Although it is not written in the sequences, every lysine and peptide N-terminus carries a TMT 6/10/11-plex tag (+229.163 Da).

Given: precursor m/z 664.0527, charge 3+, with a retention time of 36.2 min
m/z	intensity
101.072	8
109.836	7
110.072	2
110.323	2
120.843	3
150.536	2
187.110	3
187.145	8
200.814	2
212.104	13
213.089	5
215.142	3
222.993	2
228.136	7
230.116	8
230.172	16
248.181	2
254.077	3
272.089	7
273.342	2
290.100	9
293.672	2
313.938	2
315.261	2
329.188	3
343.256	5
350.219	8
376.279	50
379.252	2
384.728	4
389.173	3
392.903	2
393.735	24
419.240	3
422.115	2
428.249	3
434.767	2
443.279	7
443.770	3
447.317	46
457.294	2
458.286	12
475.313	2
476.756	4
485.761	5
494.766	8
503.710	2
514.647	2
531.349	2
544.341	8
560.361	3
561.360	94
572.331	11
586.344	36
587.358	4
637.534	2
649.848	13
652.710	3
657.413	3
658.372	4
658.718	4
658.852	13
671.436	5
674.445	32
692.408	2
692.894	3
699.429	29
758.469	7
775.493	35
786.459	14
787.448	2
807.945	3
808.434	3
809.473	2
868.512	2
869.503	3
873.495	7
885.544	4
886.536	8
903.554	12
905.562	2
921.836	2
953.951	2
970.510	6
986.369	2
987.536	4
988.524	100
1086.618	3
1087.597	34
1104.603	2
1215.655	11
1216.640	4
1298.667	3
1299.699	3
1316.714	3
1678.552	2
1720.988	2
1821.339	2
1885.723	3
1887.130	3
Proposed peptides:
#1 IDQLSSDVQTLNAK	99%
Modified residues: only the fixed ones
Monoisotopic mass: 1989.1148 Da
Precursor mass error: +10.8 ppm
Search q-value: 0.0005
Explained peaks: 101.072 -> imm. Q; 187.145 -> internal-TL-CO; 212.104 -> internal-QT-H2O; 215.142 -> internal-TL; 228.136 -> internal-VQ; 230.116 -> internal-QT; 230.172 -> whole tag; 272.089 -> internal-SSD-H2O; 290.100 -> internal-SSD; 315.261 -> a(1); 343.256 -> b(1); 376.279 -> y(1); 389.173 -> internal-SSDV; 443.279 -> y(6)-H2O(2+); 443.770 -> y(6)-NH3(2+); 447.317 -> y(2); 458.286 -> b(2); 561.360 -> y(3); 586.344 -> b(3); 657.413 -> y(4)-NH3; 658.372 -> precursor-NH3(3+); 671.436 -> a(4); 674.445 -> y(4); 699.429 -> b(4); 758.469 -> y(5)-NH3; 775.493 -> y(5); 786.459 -> b(5); 873.495 -> b(6); 885.544 -> y(6)-H2O; 903.554 -> y(6); 970.510 -> b(7)-H2O; 988.524 -> b(7); 1087.597 -> b(8); 1215.655 -> b(9)

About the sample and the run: TMT-labelled peptides; LC-MS/MS with Top10 HCD, isolation window 2, stepped collision energy 45, 60 min gradient. Proteins were subjected to digestion with trypsin. Precursor fragmentation: HCD.